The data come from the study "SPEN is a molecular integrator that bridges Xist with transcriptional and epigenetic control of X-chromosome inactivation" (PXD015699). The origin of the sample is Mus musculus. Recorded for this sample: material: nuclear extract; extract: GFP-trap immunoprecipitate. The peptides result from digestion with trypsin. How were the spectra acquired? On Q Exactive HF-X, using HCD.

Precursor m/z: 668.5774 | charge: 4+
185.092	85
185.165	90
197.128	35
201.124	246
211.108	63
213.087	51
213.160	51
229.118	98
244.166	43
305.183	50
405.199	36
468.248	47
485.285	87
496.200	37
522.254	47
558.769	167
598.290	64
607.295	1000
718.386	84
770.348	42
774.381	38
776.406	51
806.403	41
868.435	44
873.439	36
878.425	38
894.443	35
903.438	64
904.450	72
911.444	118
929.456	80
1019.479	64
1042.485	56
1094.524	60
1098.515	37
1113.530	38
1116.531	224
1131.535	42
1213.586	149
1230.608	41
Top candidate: EVESLEKNMAVLDPPDADHLYSAK - very strong
Molecular formula: C116H183N29O41S
Precursor error: -1.6 ppm
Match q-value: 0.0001
Observed mass: 2670.280 Da
Residues whose order the peaks leave open: E1-V2, E3-N8, L12-D13, A17-D18, H19-L20, S22-K24
Peak annotations: [(185.092, "int. DP-CO"), (185.165, "int. VL-CO"), (201.124, "a2"), (211.108, "b2-H2O"), (213.087, "int. DP"), (213.160, "int. VL"), (229.118, "b2"), (305.183, "y3"), (405.199, "y11+++"), (468.248, "y4"), (496.200, "int. PPDAD"), (558.769, "y10++"), (598.290, "y11-H2O++"), (607.295, "y11++"), (718.386, "y6"), (806.403, "y15++"), (904.450, "y8"), (911.444, "b8-H2O"), (929.456, "b8"), (1019.479, "y9"), (1042.485, "b9-H2O"), (1098.515, "y10-H2O"), (1113.530, "b10-H2O"), (1116.531, "y10"), (1131.535, "b10"), (1213.586, "y11"), (1230.608, "b11")]